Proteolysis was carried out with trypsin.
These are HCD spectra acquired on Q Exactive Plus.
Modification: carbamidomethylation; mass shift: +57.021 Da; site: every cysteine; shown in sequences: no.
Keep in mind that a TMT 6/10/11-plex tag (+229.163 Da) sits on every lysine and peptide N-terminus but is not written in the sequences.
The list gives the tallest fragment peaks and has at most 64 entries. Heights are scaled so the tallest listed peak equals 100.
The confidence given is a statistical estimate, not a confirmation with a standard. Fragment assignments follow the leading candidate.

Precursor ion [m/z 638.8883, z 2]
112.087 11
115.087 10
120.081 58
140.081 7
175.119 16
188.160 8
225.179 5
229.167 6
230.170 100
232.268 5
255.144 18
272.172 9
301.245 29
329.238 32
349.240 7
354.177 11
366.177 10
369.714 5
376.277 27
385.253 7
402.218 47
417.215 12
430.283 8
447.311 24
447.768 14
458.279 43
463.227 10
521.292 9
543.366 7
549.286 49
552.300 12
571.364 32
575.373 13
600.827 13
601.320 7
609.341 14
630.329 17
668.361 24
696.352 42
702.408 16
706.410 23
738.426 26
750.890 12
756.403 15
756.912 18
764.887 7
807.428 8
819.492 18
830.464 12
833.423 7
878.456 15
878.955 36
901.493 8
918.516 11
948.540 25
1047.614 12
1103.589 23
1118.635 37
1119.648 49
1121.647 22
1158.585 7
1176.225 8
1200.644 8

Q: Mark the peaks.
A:
376.277 → y1
447.311 → y2
575.373 → y3
706.410 → y4
819.492 → y5
948.540 → y6
329.238 → b1
458.279 → b2
571.364 → b3
702.408 → b4
830.464 → b5
901.493 → b6
301.245 → a1
430.283 → a2
543.366 → a3
230.170 → cleaved tag

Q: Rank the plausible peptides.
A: VELMQAK
Estimated probability: 99%
Competing matches: -
Apparently also in the isolation window: GDFFPPERPQQLPR [z=3] - y1 175.119, y2 272.172, y3 385.253, b2 402.218, b3 549.286, b4 696.352, y6 738.426